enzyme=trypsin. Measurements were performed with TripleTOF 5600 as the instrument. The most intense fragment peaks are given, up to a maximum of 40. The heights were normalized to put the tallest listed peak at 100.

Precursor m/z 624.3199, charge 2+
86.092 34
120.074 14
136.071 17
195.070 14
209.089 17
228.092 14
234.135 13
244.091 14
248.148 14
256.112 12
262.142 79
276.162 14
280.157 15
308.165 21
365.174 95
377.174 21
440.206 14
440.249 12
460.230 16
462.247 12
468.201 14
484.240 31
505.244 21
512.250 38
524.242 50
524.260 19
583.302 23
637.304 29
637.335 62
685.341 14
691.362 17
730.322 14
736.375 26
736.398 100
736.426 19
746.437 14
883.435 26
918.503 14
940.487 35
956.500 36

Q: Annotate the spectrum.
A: 377.174 y3 +DSR; 524.242 y4 +F; 637.335 y5 +I; 736.398 y6 +V; 940.487 y8 +GF; 209.089 b2 +[-17.0265]-QP; 308.165 b3 +V; 512.250 b5 +GF

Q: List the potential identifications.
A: [-17.0265]-QPVGFVIFDSR [secure, 99%]

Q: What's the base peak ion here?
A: Peak at m/z 736.398, assigned y6: the last 6 residues (VIFDSR), charge 1+.

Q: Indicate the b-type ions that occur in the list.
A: b2, b3 and b5.

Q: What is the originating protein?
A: RNA-binding protein with multiple splicing 2 (RBPMS2, Q6ZRY4), residues 68 to 78.